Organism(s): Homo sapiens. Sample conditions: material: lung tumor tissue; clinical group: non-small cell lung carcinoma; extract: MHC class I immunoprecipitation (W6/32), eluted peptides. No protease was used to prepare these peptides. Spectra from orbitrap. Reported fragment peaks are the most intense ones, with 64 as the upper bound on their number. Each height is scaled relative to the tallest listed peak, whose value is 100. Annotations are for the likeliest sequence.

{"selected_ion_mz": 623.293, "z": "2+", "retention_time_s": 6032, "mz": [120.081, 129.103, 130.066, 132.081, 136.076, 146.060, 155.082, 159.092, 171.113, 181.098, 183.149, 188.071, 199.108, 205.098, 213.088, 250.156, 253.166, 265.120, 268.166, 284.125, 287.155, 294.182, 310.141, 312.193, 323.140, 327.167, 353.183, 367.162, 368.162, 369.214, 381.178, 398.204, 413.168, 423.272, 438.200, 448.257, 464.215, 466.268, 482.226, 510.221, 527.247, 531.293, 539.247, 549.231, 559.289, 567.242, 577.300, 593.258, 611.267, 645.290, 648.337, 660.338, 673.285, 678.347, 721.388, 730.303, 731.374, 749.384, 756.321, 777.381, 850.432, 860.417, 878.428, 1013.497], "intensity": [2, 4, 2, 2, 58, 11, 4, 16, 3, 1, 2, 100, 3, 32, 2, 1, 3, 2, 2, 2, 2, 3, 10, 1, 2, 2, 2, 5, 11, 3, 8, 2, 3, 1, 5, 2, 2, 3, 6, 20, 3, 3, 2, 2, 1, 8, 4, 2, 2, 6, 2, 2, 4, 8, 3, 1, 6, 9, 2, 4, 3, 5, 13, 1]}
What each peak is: [(205.098, "y1"), (368.162, "y2"), (199.108, "b2"), (312.193, "b3"), (369.214, "b4"), (466.268, "b5"), (678.347, "b7"), (749.384, "b8"), (878.428, "b9"), (181.098, "b2-H2O"), (294.182, "b3-H2O"), (448.257, "b5-H2O"), (660.338, "b7-H2O"), (731.374, "b8-H2O"), (860.417, "b9-H2O"), (171.113, "a2"), (721.388, "a8"), (850.432, "a9"), (155.082, "int. GP"), (213.088, "int. PD"), (268.166, "int. PLG"), (284.125, "int. PDA"), (310.141, "int. PPD"), (367.162, "int. GPPD"), (381.178, "int. PPDA"), (413.168, "int. PDAE"), (510.221, "int. PPDAE"), (577.300, "int. PLGPPD"), (673.285, "int. PPDAEY"), (136.076, "Y immonium"), (159.092, "W immonium")]
What it could be:
- TPLGPPDAEYW: 0.99
Calculated monoisotopic mass: 1244.5714 Da
Intensity explained: 56%
Cleavages seen: 8 of 10
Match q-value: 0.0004
Protein match: HLA class II histocompatibility antigen, DQ beta 1 chain (HLA-DQB1, P01920)
Protein positions: 83-93
Taxon: Homo sapiens